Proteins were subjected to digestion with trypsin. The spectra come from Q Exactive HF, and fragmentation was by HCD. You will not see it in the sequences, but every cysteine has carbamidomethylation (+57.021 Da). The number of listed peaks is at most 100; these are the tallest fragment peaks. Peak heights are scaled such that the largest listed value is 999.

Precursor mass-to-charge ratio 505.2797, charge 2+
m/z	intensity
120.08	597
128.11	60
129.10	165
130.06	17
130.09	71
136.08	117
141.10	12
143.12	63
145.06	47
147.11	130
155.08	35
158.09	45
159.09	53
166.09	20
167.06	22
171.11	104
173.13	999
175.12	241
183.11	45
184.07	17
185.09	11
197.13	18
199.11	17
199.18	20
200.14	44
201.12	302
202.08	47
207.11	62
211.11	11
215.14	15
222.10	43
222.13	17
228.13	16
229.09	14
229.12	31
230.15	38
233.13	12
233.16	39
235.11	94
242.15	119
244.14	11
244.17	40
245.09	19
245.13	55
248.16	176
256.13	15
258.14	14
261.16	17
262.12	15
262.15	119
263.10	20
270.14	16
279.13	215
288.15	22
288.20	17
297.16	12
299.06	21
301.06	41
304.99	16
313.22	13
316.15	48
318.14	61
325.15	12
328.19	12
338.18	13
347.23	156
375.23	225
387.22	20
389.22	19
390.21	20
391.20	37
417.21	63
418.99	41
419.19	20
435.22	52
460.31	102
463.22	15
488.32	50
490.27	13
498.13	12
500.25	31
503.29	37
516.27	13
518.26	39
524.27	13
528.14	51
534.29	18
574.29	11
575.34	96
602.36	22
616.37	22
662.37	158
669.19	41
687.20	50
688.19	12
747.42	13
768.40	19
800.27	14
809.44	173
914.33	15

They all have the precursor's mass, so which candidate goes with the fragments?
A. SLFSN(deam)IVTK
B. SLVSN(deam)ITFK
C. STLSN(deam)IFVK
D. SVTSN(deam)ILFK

Option A. In terms of matched b and y ions, the counts are 9 for A, 4 for B, 1 for C and 2 for D.

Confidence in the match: 99%
Fragment assignments: 147.11 is y1, 248.16 is y2, 347.23 is y3, 460.31 is y4, 575.34 is y5, 662.37 is y6, 809.44 is y7, 201.12 is b2, 435.22 is b4, 129.10 is y1-H2O, 130.09 is y1-NH3, 230.15 is y2-H2O, 183.11 is b2-H2O, 417.21 is b4-H2O, 173.13 is a2, 207.11 is FS-CO internal, 229.12 is N(deam)I internal, 233.16 is LF-CO internal, 235.11 is FS internal, 261.16 is LF internal, 316.15 is SN(deam)I internal, 328.19 is N(deam)IV internal, 463.22 is LFSN(deam) internal, 120.08 is imm F